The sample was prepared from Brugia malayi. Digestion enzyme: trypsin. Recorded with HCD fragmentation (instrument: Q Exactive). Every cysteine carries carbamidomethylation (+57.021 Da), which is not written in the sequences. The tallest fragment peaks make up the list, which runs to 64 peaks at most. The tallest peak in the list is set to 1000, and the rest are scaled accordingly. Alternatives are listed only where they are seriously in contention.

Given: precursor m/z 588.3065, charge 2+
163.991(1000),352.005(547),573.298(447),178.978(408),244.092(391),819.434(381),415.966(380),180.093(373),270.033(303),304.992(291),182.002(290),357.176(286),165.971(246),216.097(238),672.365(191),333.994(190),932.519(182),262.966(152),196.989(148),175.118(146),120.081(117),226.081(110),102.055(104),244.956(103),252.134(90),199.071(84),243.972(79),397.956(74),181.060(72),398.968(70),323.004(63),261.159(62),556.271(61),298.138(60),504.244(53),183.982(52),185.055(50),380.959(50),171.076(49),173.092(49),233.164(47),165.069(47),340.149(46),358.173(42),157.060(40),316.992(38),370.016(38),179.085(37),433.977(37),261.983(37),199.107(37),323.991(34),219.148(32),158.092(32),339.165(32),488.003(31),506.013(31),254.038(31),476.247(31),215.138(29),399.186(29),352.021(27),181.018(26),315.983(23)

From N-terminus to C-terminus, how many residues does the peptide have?
10 residues in total.

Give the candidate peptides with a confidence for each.
NELFVPTAER 99%

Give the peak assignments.
102.06 imm E; 120.08 imm F; 158.09 y1-NH3+; 175.12 y1+; 216.10 a2+; 226.08 b2-H2O+; 244.09 b2+; 339.17 b3-H2O+; 340.15 b3-NH3+; 357.18 b3+; 358.17 y3-NH3+; 399.19 internal PTAE; 476.25 y4+; 504.24 b4+; 556.27 y5-NH3+; 573.30 y5+; 672.37 y6+; 819.43 y7+; 932.52 y8+

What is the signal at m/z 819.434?
You are looking at y7+ at m/z 819.434, which corresponds to the last 7 residues (FVPTAER), charge 1+.

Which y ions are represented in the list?
y1, y4, y5, y6, y7 and y8.

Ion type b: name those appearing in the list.
b2, b3 and b4.

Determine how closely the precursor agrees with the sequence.
Taking 588.3064 as the calculated m/z, the error equals +0.2 ppm.